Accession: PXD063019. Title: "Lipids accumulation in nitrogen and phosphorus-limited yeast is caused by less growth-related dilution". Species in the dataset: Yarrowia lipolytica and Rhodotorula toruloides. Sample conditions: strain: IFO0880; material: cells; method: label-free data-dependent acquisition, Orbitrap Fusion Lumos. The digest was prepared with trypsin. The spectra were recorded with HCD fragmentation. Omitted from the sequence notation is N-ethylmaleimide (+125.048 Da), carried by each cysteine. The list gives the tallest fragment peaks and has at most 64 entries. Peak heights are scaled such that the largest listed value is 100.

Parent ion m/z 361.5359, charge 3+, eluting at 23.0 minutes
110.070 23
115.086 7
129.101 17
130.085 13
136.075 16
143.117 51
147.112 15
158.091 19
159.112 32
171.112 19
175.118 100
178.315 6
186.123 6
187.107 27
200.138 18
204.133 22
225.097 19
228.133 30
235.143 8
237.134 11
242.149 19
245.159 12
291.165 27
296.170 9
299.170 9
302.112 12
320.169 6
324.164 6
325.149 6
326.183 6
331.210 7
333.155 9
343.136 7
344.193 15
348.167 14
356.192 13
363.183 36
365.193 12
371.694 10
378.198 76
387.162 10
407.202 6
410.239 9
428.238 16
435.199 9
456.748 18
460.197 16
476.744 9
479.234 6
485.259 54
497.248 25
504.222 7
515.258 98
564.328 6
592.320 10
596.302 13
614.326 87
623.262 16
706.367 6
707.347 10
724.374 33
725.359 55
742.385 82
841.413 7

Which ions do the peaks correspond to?
147.112 → y1 +K
204.133 → y2 +G
291.165 → y3 +S
378.198 → y4 +S
515.258 → y5 +H
614.326 → y6 +V
742.385 → y7 +Q
371.694 → y7++
428.238 → y8++ +I
456.748 → y9++ +G
485.259 → y10++ +G
171.112 → b2 +IG
228.133 → b3 +G
129.101 → y1-H2O
130.085 → y1-NH3
186.123 → y2-H2O
187.107 → y2-NH3
497.248 → y5-H2O
724.374 → y7-H2O
725.359 → y7-NH3
363.183 → y7-NH3++
476.744 → y10-NH3++
143.117 → a2
200.138 → a3
225.097 → internal HS
237.134 → internal VH
242.149 → internal IQ
299.170 → internal GIQ
324.164 → internal VHS
356.192 → internal GGIQ
365.193 → internal QVH
110.070 → imm H

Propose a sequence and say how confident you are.
1. IGGIQVHSSGK 99%

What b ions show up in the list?
b2 and b3.

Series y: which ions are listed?
y1, y2, y3, y4, y5, y6, y7, y8, y9 and y10.

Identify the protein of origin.
acetylglutamate kinase (RHTO0S_01e06678g, A0A061AKB4, Rhodotorula toruloides), residues 860 to 870 (not unique: other genes encoding it, 2).

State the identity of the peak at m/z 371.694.
m/z 371.694 represents y7++, namely the last 7 residues (QVHSSGK), charge 2+.